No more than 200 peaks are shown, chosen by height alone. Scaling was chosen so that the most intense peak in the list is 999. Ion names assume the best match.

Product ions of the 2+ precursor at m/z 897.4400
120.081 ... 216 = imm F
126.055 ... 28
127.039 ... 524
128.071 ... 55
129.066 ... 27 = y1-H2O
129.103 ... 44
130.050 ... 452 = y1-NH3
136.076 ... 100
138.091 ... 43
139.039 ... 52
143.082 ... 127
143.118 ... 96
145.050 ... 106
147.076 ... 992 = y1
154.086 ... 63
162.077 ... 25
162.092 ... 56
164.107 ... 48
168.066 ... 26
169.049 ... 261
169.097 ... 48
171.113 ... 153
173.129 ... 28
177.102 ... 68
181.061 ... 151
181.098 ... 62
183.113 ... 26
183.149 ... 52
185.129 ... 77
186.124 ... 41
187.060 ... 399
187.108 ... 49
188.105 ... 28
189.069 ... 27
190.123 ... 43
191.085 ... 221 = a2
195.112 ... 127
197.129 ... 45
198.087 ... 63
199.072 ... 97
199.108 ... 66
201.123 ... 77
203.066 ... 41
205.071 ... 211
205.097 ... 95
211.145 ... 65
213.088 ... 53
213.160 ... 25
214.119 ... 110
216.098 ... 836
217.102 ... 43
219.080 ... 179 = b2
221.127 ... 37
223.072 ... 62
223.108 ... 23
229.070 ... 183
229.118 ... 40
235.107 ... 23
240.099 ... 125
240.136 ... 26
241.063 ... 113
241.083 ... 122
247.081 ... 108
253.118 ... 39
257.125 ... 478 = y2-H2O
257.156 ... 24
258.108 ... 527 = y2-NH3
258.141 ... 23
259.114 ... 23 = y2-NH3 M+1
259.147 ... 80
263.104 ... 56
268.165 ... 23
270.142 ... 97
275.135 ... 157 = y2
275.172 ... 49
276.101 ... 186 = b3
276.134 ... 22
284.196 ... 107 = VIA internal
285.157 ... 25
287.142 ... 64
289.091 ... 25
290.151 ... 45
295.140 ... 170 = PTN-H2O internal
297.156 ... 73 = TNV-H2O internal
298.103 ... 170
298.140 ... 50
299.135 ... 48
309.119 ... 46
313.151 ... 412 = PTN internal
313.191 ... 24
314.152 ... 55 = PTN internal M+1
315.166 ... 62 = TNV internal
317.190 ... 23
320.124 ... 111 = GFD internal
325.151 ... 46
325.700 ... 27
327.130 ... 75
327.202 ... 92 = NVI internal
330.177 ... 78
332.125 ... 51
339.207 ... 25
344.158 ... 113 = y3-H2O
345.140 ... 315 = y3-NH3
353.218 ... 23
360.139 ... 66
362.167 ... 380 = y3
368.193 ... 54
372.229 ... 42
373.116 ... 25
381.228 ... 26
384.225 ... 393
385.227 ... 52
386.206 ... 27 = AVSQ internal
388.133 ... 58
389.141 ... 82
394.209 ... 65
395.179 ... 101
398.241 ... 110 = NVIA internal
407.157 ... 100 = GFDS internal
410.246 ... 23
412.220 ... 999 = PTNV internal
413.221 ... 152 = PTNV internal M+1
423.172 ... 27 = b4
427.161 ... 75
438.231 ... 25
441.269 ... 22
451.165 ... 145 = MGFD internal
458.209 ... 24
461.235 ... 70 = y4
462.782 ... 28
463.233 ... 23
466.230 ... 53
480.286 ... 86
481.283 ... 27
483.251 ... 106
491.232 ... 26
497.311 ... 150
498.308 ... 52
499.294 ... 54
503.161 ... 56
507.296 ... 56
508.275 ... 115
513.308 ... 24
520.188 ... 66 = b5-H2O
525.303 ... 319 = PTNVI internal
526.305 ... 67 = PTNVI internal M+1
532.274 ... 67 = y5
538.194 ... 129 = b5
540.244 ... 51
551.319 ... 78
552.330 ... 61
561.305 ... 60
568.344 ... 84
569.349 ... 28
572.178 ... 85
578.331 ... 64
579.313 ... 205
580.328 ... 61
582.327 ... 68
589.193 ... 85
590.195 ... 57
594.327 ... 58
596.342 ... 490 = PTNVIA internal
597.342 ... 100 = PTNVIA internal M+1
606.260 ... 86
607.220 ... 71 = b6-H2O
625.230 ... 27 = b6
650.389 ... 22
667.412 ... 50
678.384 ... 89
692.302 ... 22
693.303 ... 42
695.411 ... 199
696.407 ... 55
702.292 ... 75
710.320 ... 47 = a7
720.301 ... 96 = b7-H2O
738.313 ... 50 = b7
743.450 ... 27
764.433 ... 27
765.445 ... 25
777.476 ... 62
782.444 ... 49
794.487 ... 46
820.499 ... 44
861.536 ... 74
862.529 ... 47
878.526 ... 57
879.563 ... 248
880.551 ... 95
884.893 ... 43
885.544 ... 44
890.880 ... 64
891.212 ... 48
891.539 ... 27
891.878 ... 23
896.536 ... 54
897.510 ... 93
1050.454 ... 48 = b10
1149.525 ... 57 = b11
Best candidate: SMGFDSIPTNVIAVSQQ
Probability correct: 99%
Close rivals: none in contention
Monoisotopic mass: 1792.8665 Da
Share of listed intensity explained: 42%
Backbone bonds with an ion: 13 of 16
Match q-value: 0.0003
From protein: Ribosomal protein S17e (AA0117_g1326, A0A177DY93)
Protein positions: 114-130
Precursor neutral mass: 1792.865 Da
Residues the ladder does not order: S1-M2, P8-N10

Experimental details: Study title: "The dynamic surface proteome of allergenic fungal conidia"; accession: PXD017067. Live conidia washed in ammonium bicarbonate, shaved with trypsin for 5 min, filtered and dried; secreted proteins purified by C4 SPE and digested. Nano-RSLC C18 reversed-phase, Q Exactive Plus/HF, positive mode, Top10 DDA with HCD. Sample details: organism: Alternaria alternata; material: resting conidia. Enzyme: trypsin.